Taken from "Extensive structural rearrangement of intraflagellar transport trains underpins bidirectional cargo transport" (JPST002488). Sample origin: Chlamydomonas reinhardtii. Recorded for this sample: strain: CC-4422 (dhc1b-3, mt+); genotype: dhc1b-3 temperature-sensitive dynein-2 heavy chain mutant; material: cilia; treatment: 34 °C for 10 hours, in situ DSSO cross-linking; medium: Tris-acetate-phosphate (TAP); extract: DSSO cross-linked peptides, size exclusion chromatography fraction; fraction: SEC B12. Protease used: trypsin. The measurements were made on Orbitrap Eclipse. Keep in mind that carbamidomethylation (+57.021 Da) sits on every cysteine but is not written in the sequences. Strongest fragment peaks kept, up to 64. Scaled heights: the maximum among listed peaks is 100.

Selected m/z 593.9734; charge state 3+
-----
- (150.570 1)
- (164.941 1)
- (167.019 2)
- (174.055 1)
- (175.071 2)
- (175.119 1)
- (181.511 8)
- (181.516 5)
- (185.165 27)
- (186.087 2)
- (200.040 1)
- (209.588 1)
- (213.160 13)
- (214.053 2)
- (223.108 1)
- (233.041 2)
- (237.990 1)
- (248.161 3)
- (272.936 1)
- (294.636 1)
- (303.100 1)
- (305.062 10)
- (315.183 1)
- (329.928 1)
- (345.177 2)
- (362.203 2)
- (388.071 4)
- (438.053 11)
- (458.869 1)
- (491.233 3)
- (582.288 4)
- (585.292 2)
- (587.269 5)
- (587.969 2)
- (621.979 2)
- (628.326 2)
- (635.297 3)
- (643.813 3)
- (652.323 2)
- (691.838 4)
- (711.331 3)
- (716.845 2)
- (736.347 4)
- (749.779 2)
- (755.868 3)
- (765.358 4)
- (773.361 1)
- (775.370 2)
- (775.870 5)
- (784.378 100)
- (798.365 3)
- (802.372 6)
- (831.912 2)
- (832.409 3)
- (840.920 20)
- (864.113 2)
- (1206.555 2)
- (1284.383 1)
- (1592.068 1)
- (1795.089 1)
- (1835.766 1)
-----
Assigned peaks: 248.161 is y_2, 362.203 is y_3, 582.288 is y_5, 711.331 is y_6, 798.365 is y_7, 635.297 is y_10(2+), 691.838 is y_11(2+), 755.868 is y_12(2+), 784.378 is y_13(2+), 840.920 is y_14(2+), 213.160 is b_2, 628.326 is b_11(2+), 345.177 is y_3-17, 775.370 is y_13-18(2+), 775.870 is y_13-17(2+), 831.912 is y_14-18(2+), 832.409 is y_14-17(2+), 185.165 is a_2, 587.969 is p-18(3+), 186.087 is GQ internal
Rank 1: VLGQLREWSEGYNTK, 99%
Modifications: none | Theoretical neutral mass: 1778.8951 Da | Share of listed intensity explained: 65% | Backbone bonds with an ion: 11 of 14 | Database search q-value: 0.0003 | Protein: SAM domain-containing protein (CHLRE_16g687966v5, A0A2K3CW66) | Location: 915-929 | Protein's organism: Chlamydomonas reinhardtii | Residues whose order the peaks leave open: R6-W8, T14-K15